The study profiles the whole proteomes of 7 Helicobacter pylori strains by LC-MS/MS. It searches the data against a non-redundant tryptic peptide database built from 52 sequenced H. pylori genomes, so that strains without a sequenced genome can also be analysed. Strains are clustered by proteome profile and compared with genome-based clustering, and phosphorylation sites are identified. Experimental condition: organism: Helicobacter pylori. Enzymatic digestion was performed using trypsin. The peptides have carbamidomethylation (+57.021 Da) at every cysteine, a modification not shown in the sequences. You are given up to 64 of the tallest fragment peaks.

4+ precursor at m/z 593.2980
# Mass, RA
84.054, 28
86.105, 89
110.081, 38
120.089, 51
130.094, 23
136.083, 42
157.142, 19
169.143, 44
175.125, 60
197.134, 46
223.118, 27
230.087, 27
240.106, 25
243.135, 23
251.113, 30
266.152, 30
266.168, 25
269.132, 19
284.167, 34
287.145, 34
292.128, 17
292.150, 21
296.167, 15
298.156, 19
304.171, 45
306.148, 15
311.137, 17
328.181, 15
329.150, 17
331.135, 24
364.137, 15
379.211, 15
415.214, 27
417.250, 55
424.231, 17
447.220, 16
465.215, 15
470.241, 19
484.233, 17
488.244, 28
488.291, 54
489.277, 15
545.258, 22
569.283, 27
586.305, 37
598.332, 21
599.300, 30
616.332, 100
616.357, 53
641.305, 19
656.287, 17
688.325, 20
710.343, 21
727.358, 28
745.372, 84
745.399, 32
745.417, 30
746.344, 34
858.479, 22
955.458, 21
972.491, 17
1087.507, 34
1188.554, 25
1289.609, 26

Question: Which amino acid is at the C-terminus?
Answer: Arginine, written R.

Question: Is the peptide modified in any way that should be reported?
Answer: No reportable modification.

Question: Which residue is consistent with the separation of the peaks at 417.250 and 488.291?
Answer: The interval measures 71.041 and matches alanine (A), residue mass 71.037.

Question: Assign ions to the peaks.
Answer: [(175.13, "y1+ +R"), (304.17, "y2+ +E"), (417.25, "y3+ +I"), (488.29, "y4+ +A"), (616.33, "y5+ +Q"), (745.37, "y6+ +E"), (858.48, "y7+ +I"), (972.49, "y8+ +N"), (1087.51, "y9+ +D"), (1188.55, "y10+ +T"), (1289.61, "y11+ +T"), (287.15, "y2-NH3+"), (598.33, "y5-H2O+"), (599.30, "y5-NH3+"), (727.36, "y6-H2O+"), (955.46, "y8-NH3+"), (586.31, "y10-NH3++"), (364.14, "b3-H2O+"), (292.13, "int(SFG)"), (488.24, "int(PVSFG)")]

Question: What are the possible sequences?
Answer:
* YSMPVSFGVLTTDNIEQAIER: confident

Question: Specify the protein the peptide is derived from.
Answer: 6,7-dimethyl-8-ribityllumazine synthase (ribH, O24854, Helicobacter pylori), residues 108 to 128.

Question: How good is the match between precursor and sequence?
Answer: Compared with the calculated m/z (593.2966), the error amounts to +2.4 ppm.

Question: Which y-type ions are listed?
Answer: y1, y2, y3, y4, y5, y6, y7, y8, y9, y10 and y11.